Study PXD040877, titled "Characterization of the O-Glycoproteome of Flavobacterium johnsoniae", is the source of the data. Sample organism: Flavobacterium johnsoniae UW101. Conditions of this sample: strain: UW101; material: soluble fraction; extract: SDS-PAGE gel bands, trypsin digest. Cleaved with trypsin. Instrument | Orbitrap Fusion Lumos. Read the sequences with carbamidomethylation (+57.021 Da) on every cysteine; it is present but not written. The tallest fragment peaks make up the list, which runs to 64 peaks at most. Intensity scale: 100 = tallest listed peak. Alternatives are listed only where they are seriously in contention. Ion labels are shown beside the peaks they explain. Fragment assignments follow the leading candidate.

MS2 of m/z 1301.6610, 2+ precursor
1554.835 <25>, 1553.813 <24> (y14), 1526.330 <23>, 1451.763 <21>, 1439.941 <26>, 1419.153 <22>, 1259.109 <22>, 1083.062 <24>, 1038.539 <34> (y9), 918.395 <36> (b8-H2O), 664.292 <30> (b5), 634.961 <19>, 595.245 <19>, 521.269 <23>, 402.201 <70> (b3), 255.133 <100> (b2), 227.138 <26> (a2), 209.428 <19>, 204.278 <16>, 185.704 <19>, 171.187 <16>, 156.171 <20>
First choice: [+26.0157]-VEFFDGQSITTTIVSQSLESLFK (tentative)